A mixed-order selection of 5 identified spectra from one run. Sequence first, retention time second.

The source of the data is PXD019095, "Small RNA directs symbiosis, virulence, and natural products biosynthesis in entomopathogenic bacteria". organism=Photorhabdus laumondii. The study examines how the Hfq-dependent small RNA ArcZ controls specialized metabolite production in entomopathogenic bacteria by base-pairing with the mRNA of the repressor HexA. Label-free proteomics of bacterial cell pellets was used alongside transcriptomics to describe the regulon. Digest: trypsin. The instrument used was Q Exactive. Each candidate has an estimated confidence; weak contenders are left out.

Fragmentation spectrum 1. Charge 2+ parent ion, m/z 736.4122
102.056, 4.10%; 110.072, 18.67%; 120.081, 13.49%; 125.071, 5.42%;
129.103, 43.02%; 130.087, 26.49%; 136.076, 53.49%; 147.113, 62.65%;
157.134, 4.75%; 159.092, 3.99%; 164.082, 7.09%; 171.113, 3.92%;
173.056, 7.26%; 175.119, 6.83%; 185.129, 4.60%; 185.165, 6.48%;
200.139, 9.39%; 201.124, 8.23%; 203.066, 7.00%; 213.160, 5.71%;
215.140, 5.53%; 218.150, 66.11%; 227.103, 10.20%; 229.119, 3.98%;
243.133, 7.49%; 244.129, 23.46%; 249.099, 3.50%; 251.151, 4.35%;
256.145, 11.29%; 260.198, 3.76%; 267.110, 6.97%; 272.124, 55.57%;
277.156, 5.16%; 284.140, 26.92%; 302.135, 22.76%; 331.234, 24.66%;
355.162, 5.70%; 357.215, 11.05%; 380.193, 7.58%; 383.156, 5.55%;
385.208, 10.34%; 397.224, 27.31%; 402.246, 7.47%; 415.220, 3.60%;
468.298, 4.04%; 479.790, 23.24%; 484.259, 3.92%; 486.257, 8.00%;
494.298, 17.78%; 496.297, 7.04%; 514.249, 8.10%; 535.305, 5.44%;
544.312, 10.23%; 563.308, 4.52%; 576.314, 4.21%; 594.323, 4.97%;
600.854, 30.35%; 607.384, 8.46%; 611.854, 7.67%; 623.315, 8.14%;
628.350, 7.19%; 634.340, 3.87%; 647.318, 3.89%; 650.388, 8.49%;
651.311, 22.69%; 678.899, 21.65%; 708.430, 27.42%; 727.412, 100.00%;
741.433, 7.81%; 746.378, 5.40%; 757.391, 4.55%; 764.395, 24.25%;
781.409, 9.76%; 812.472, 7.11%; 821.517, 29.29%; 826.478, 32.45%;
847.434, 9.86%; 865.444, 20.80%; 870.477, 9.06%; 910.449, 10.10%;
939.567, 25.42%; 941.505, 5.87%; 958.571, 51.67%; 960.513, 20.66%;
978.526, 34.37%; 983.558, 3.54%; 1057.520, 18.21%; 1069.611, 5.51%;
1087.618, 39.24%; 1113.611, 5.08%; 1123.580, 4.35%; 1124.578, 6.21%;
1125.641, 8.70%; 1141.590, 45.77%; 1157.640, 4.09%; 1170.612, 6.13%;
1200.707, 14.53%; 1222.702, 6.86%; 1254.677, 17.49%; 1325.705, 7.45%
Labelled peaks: 102.06 = E immonium, 110.07 = H immonium, 129.10 = y1-H2O, 130.09 = y1-NH3, 136.08 = Y immonium, 147.11 = y1, 157.13 = internal LA-CO, 173.06 = b2, 185.13 = internal LA, 185.17 = internal VL-CO, 200.14 = y2-H2O, 201.12 = y2-NH3, 213.16 = internal VL, 215.14 = internal LT, 218.15 = y2, 243.13 = internal LE, 244.13 = a3, 249.10 = internal EH-H2O, 251.15 = internal HL, 267.11 = internal EH, 272.12 = b3, 277.16 = internal LY, 331.23 = y3, 357.22 = a4, 380.19 = internal LEH, 385.21 = b4, 479.79 = y8 2+, 486.26 = a5, 494.30 = y4, 514.25 = b5, 535.31 = y9-H2O 2+, 544.31 = y9 2+, 600.85 = y10 2+, 607.38 = y5, 623.32 = a6, 650.39 = y11 2+, 651.31 = b6, 678.90 = y12 2+, 708.43 = y6, 727.41 = precursor-H2O 2+, 746.38 = b7-H2O, 764.40 = b7, 821.52 = y7, 847.43 = b8-H2O, 865.44 = b8, 958.57 = y8, 960.51 = b9-H2O, 978.53 = b9, 1069.61 = y9-H2O, 1087.62 = y9, 1123.58 = b10-H2O, 1141.59 = b10, 1200.71 = y10, 1254.68 = b11, 1325.71 = b12
Best candidate: N[+0.9840]GVLEHLTLYLAK [0.99]
RT: 66.5 min

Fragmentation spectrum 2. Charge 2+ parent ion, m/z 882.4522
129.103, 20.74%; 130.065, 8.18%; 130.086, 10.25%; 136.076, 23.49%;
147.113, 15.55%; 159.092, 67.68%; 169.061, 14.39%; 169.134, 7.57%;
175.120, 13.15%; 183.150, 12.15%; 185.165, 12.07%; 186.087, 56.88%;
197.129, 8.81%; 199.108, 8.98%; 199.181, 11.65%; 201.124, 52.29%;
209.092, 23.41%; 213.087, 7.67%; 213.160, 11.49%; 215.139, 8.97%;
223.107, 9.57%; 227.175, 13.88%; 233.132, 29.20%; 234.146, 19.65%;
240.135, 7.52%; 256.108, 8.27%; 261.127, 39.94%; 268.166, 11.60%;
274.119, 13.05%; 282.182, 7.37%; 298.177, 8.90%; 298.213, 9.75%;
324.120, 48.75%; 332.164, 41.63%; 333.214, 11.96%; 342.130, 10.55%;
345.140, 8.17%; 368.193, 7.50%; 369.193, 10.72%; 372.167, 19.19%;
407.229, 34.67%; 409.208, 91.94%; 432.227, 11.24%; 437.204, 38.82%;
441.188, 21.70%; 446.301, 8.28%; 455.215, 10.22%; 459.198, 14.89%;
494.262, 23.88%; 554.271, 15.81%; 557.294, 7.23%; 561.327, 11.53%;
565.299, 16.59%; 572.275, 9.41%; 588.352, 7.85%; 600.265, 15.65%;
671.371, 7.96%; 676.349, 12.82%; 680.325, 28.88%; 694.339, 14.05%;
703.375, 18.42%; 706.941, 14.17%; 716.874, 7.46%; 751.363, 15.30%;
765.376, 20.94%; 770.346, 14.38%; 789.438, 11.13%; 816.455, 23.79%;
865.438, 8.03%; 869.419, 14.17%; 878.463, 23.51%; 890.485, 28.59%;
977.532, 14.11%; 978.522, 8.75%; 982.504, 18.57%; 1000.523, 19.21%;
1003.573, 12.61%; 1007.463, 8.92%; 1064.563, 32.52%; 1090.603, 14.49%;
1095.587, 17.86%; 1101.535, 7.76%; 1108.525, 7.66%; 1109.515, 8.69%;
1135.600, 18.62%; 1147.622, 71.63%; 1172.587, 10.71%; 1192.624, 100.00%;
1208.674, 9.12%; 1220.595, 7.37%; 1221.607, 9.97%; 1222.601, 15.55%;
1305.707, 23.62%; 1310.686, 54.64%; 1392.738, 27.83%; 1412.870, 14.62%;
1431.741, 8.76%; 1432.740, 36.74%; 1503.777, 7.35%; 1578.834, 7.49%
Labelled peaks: 129.10 = y1-H2O, 130.09 = y1-NH3, 136.08 = Y immonium, 147.11 = y1, 159.09 = W immonium, 169.06 = b2-NH3, 186.09 = b2, 372.17 = b3, 407.23 = y3, 441.19 = b4-H2O, 459.20 = b4, 494.26 = y4, 554.27 = b5-H2O, 565.30 = y5, 694.34 = y6, 765.38 = y7, 770.35 = b8-NH3, 869.42 = b9-NH3, 878.46 = y8, 977.53 = y9, 978.52 = y9 M+1, 982.50 = b10-NH3, 1064.56 = y10, 1135.60 = y11, 1192.62 = y12, 1305.71 = y13, 1392.74 = y14
Best candidate: GQWSIGASVLAEASPYK [0.99]
RT: 61.5 min

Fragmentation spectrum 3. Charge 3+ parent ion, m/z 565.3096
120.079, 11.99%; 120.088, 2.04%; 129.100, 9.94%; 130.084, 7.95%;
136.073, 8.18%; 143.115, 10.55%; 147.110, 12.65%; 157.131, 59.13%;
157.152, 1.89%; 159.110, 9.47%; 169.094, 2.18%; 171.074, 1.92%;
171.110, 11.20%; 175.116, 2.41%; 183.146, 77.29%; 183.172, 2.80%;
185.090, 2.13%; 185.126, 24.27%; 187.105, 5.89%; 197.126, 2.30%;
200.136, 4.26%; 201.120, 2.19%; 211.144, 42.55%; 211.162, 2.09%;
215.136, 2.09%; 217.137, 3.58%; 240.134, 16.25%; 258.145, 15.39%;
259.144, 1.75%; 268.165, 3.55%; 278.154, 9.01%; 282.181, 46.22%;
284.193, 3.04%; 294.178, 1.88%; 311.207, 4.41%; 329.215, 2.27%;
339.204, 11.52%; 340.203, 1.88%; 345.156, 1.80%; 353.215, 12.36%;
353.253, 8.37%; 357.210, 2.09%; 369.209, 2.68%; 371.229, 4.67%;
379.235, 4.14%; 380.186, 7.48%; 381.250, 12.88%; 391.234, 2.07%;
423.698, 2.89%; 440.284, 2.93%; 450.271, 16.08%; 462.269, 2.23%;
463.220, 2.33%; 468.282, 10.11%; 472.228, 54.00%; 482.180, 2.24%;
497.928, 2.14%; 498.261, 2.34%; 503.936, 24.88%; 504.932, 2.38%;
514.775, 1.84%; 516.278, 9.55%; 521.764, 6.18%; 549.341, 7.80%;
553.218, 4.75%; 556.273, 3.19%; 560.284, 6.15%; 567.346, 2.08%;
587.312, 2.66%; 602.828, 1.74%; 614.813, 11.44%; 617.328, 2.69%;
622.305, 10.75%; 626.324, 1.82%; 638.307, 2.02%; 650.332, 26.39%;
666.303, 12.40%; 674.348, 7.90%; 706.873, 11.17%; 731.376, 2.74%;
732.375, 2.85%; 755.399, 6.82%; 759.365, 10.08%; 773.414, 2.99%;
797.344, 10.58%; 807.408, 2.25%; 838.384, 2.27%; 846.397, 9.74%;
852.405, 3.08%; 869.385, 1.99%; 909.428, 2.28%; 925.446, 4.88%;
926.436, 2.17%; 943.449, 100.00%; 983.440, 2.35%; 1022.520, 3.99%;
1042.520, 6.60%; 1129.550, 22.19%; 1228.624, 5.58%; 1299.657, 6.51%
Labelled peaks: 129.10 = y1-H2O, 130.08 = y1-NH3, 143.12 = internal AV-CO, 147.11 = y1, 157.13 = a2, 159.11 = internal VS-CO, 169.09 = internal VS-H2O, 171.11 = internal AV, 183.15 = internal LP-CO, 185.09 = internal PS, 185.13 = b2, 187.11 = internal VS, 197.13 = internal VP, 211.14 = internal LP, 240.13 = internal AVS-H2O, 258.15 = internal AVS, 259.14 = internal AVS M+1, 278.15 = y2, 282.18 = b3, 284.19 = internal LAV, 345.16 = internal C[+57.0215]AL, 357.21 = internal AVSV, 371.23 = internal LAVS, 380.19 = y6 2+, 381.25 = internal PLAV, 391.23 = y3, 423.70 = y7 2+, 463.22 = y8-H2O 2+, 468.28 = internal PLAVS, 472.23 = y8 2+, 482.18 = internal PSHC[+57.0215], 503.94 = y14 3+, 521.76 = y9 2+, 553.22 = internal PSHC[+57.0215]A, 556.27 = y10-H2O 2+, 567.35 = internal PLAVSV, 614.81 = y11 2+, 622.31 = y5, 650.33 = y12 2+, 666.30 = internal PSHC[+57.0215]AL, 706.87 = y13 2+, 755.40 = y14 2+, 759.37 = y6, 846.40 = y7, 925.45 = y8-H2O, 926.44 = y8-H2O M+1, 943.45 = y8, 1042.52 = y9, 1129.55 = y10, 1228.62 = y11, 1299.66 = y12
Best candidate: ALPLAVSVPSHC[+57.0215]ALMK [0.99]
RT: 46.5 min

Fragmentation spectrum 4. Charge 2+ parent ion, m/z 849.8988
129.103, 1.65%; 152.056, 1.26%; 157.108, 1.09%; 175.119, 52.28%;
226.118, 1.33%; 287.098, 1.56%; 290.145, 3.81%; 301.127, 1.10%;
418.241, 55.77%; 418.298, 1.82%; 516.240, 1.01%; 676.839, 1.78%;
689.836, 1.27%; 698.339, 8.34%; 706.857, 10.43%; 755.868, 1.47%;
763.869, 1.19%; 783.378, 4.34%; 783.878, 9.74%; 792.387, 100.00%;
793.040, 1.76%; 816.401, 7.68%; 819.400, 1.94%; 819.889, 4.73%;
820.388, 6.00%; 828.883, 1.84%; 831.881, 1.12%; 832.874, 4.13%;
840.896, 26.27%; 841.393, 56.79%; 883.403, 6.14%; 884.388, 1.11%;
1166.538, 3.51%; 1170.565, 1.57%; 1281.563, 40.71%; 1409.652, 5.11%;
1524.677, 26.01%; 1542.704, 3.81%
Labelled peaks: 157.11 = y1-H2O, 175.12 = y1, 226.12 = internal PQ, 287.10 = b3, 290.15 = y2, 418.24 = y3, 516.24 = y4-NH3, 698.34 = y12-NH3 2+, 706.86 = y12 2+, 783.38 = y14-H2O 2+, 783.88 = y14-NH3 2+, 792.39 = y14 2+, 816.40 = y6, 840.90 = precursor-H2O 2+, 841.39 = precursor-NH3 2+, 883.40 = b9, 1166.54 = b11, 1170.57 = y10-NH3, 1281.56 = b12, 1409.65 = b13, 1524.68 = b14
Best candidate: N[+0.9840]GNPQGASRPWDKDR [0.99]
RT: 14.4 min

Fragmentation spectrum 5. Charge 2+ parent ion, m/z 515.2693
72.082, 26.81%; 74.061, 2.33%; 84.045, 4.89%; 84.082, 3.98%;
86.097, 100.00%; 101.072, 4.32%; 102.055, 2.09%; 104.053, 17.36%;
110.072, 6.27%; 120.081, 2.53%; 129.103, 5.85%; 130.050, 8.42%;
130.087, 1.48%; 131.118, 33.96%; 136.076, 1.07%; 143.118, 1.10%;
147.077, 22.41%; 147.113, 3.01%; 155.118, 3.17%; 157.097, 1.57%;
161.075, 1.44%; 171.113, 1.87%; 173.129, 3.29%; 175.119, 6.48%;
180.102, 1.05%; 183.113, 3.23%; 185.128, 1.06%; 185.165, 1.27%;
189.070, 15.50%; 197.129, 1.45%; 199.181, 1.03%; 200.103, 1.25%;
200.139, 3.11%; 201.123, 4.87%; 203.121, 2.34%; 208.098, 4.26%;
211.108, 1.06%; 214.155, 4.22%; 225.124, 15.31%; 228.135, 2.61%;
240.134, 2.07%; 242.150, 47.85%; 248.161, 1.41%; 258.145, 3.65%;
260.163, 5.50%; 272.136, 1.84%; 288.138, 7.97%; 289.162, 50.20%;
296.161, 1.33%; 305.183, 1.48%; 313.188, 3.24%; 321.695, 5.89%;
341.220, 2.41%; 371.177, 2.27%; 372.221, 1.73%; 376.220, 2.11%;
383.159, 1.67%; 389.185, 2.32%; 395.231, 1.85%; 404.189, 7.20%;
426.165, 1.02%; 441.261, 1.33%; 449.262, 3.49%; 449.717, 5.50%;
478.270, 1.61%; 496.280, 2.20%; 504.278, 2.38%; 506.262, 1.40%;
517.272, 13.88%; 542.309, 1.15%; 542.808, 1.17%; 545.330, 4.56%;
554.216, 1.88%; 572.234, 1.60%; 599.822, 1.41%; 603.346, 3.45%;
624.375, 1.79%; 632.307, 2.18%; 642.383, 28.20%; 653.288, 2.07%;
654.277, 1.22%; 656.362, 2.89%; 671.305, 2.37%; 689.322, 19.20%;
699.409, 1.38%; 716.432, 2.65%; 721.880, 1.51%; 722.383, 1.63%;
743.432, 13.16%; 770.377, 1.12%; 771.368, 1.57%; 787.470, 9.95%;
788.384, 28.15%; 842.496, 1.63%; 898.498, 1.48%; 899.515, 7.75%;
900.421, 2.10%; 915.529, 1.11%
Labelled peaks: 72.08 = V immonium, 84.05 = Q-NH3 immonium, 86.10 = L/I immonium, 101.07 = Q immonium, 129.10 = internal VG-CO, 157.10 = internal VG, 175.12 = y1, 200.14 = internal QV-CO, 214.16 = a2, 225.12 = b2-NH3, 228.14 = internal QV, 242.15 = b2, 272.14 = y2-NH3, 289.16 = y2, 341.22 = b3, 404.19 = y3, 449.72 = y8-H2O 2+, 506.26 = precursor-H2O 2+, 517.27 = y4, 632.31 = y5, 671.31 = y6-H2O, 689.32 = y6, 770.38 = y7-H2O, 771.37 = y7-NH3, 788.38 = y7
Best candidate: LQVGDLN[+0.9840]NR [0.99]
RT: 24.5 min